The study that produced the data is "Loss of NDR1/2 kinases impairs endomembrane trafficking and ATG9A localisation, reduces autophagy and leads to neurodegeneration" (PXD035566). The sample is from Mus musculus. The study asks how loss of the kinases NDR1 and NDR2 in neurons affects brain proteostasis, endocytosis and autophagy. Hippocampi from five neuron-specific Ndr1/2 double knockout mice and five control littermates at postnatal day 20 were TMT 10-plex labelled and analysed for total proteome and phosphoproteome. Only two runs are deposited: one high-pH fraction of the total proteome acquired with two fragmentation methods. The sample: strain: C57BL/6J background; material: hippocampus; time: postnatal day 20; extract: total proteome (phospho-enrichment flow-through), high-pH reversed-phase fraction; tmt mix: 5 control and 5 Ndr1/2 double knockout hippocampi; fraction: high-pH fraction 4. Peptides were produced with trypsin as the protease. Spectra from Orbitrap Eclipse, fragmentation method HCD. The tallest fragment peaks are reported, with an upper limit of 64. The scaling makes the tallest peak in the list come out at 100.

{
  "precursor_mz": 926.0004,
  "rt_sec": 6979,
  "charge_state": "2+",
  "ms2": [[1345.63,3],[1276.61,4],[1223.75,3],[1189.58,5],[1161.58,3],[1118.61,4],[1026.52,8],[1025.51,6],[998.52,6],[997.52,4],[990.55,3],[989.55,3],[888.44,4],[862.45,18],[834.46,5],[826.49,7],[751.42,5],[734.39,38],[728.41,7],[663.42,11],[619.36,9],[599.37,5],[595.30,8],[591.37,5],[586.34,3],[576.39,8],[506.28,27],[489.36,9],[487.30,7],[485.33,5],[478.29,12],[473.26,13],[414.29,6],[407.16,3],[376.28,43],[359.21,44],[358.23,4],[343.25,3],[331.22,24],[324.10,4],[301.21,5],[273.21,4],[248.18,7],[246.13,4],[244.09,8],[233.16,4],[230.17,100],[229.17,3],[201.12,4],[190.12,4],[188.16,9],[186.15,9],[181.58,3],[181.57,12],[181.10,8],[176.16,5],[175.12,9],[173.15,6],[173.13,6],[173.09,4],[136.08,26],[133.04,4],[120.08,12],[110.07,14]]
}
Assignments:
m/z 376.28: y1 +K[TMT6plex]
m/z 489.36: y2 +I
m/z 576.39: y3 +S
m/z 663.42: y4 +S
m/z 826.49: y5 +Y
m/z 989.55: y6 +Y
m/z 359.21: b1 +[TMT6plex]-E
m/z 506.28: b2 +F
m/z 619.36: b3 +L
m/z 734.39: b4 +D
m/z 862.45: b5 +Q
m/z 1025.51: b6 +Y
m/z 331.22: a1
m/z 478.29: a2
m/z 591.37: a3
m/z 834.46: a5
m/z 997.52: a6
m/z 173.13: int. SI-CO
m/z 201.12: int. SI
m/z 244.09: int. DQ
m/z 407.16: int. DQY
m/z 120.08: imm. F
m/z 136.08: imm. Y
m/z 230.17: whole tag
m/z 990.55: y6 M+1
m/z 1026.52: b6 M+1
Call: [TMT6plex]-EFLDQYYSSIK[TMT6plex] - confident, 99%
Mods: a TMT 6/10/11-plex tag on the N-terminus and a TMT 6/10/11-plex tag on K11
Monoisotopic mass: 1849.9868 Da
Precursor error: -0.3 ppm
Intensity explained: 67%
Residues whose order the peaks leave open: none